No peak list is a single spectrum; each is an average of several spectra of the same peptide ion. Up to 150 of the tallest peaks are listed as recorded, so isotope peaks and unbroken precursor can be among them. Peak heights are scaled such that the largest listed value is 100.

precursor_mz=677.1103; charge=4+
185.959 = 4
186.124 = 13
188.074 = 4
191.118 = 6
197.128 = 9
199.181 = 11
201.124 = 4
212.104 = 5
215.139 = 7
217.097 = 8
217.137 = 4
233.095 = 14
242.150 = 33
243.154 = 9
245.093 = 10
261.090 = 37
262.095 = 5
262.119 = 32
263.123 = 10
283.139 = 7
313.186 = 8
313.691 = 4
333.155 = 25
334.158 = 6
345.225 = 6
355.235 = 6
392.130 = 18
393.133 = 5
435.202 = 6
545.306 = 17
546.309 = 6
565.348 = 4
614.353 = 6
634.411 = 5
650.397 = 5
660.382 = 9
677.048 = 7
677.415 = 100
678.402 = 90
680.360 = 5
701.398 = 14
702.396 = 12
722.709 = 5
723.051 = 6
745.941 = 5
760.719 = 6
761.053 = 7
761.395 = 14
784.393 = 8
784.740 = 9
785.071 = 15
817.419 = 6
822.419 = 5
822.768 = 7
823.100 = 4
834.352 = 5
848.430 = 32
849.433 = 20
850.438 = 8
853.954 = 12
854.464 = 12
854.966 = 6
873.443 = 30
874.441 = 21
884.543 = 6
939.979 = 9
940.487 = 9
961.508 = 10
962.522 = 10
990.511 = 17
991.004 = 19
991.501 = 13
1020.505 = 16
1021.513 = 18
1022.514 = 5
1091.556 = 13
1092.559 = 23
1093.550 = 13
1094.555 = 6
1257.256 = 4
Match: GAILADGKTGDGC(+57.02)GLLLQKPDRFFR, 90%
Calculated mass: 2704.4119 Da; Intensity explained: 22%; Bonds covered: 8 of 24; Protein match: Glutamate synthase [NADPH] large chain (gltB, P09831); Residues: 43-67
Fragment annotation: b3 242.150; y17 2+ M+1 991.004; y17 2+ 990.511; y21 3+ M+2 785.071; y20 3+ M+2 761.395; y17 2+ M+2 991.501; y14 2+ M+1 854.464; y14 2+ 853.954; y21 3+ M+1 784.740; y16 2+ M+1 940.487; b3 M+1 243.154; y10 2+ 660.382; y16 2+ 939.979; y4 2+ 313.186; y21 3+ 784.393; y20 3+ M+1 761.053; b4 355.235; y14 2+ M+2 854.966; y20 3+ 760.719; y4 2+ M+1 313.691

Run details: Sample source (organism): Escherichia coli. Fragmentation used: HCD.